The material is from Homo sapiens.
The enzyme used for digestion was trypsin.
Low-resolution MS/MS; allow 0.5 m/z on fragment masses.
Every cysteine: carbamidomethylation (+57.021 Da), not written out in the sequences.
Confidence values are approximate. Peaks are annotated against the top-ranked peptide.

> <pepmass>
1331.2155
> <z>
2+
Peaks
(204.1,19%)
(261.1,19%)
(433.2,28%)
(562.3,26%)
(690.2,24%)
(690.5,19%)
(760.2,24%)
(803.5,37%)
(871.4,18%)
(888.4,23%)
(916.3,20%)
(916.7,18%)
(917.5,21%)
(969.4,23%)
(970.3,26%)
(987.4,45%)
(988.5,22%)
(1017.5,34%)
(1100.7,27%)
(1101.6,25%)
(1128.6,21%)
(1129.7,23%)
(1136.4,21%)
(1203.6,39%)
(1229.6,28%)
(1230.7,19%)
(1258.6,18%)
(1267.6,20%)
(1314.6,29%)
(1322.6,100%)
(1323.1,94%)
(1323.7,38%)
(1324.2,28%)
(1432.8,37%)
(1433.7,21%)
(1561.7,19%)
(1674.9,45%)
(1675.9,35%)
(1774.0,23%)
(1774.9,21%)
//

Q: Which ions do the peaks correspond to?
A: b(2) at 261.1 | y(4) at 433.2 | y(5) at 562.3 | y(6) at 690.2 | b(6) at 760.2 | y(7) at 803.5 | b(7)-NH3 at 871.4 | b(7) at 888.4 | y(8) at 916.3 | b(8)-H2O at 969.4 | b(8) at 987.4 | b(8) iso1 at 988.5 | y(9) at 1017.5 | b(9) at 1100.7 | y(10) at 1203.6 | b(10) at 1229.6 | b(10) iso1 at 1230.7 | y(11)-NH3 at 1314.6 | parent-NH3^2 at 1323.1 | y(12) at 1432.8 | y(12) iso1 at 1433.7 | y(13) at 1561.7 | y(14) at 1674.9 | y(14) iso1 at 1675.9 | y(15) at 1774.0 | y(15) iso1 at 1774.9

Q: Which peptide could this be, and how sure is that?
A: FLEQQNKVLETKWTLLQEQGTK 0.99

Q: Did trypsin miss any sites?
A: Yes: after K7 and K12 (2 in all).